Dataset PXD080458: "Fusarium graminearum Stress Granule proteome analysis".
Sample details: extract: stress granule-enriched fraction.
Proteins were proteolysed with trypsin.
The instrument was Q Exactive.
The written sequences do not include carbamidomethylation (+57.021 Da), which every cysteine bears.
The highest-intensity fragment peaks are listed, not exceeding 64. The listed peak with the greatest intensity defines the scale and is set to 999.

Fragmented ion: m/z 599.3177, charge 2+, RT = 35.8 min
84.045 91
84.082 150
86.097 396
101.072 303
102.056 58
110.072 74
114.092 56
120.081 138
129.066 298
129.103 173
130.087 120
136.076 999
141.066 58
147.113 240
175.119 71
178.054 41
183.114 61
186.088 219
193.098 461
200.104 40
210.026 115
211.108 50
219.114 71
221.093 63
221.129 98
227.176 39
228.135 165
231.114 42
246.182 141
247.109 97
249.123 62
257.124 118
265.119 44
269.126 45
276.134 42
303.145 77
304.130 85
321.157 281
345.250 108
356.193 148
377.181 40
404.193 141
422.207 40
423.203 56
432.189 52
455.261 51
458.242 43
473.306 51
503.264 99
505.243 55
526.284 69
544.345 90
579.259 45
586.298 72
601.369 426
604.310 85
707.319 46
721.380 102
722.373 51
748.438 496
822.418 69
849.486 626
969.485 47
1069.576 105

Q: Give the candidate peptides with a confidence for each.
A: GAGYTFGAQVVK
Confidence in the match: confident, 99%

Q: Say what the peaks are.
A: 136.076 imm Y, 849.486 y8+, 748.438 y7+, 193.098 GY-CO internal, 601.369 y6+, 101.072 a2+, 129.066 b2+, 147.113 y1+, 186.088 b3+, 129.103 y1-H2O+, 228.135 QV internal, 84.082 imm K-NH3, 356.193 GAQV internal, 246.182 y2+, 404.193 FGAQ internal, 120.081 imm F, 130.087 y1-NH3+, 257.124 GAQ internal, 345.250 y3+, 1069.576 y10+, 221.129 TF-CO internal, 247.109 YT-H2O internal, 84.045 imm Q-NH3, 544.345 y5+, 526.284 y10-H2O++, 221.093 GY internal, 249.123 TF internal, 432.189 b5-H2O+, 473.306 y4+, 707.319 b8-H2O+, 579.259 b6-H2O+, 265.119 YT internal, 276.134 FGA internal, 231.114 TF-H2O internal, 200.104 AQ internal, 377.181 TFGA internal

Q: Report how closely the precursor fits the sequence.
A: The error is +1.6 ppm relative to the theoretical m/z of 599.3168.